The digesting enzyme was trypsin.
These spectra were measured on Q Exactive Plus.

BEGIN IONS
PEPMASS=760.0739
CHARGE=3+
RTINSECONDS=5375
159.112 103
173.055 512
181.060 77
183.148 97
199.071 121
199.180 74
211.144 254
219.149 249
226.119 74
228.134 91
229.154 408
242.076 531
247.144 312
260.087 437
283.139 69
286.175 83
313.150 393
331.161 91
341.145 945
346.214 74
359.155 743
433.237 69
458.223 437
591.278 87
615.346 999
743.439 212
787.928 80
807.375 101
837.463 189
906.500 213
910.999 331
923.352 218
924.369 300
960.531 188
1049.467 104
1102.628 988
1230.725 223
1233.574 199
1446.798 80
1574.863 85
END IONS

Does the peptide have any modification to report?
Yes, this peptide carries carbamylation on the N-terminus.

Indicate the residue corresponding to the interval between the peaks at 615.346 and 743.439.
Observed difference: 128.093. Matching residue: lysine (K). Residue mass: 128.095.

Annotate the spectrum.
615.346 -> y6 | 743.439 -> y7 | 906.500 -> y8 | 1102.628 -> y10 | 1230.725 -> y11 | 1446.798 -> y13 | 1574.863 -> y14 | 787.928 -> y14^2+ | 837.463 -> y15^2+ | 910.999 -> y16^2+ | 960.531 -> y17^2+ | 173.055 -> b1 | 260.087 -> b2 | 359.155 -> b3 | 458.223 -> b4 | 229.154 -> y2-NH3 | 242.076 -> b2-H2O | 341.145 -> b3-H2O | 331.161 -> a3 | 219.149 -> int VF-CO | 228.134 -> int VQ | 247.144 -> int VF | 283.139 -> int PGQ | 286.175 -> int SVV | 346.214 -> int VVF

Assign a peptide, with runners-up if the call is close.
(carb)-ESVVFVQTDKPVYKPGQSVK
Est. probability: 0.90
Not ruled out: none

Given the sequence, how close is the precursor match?
theoretical_mz=760.0741; error=-0.3 ppm.

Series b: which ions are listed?
b1, b2, b3 and b4.

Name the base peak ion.
m/z 615.346 = y6; the last 6 residues (PGQSVK), charge 1+.

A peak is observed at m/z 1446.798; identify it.
Assignment for m/z 1446.798: y13, i.e. the last 13 residues (TDKPVYKPGQSVK), charge 1+.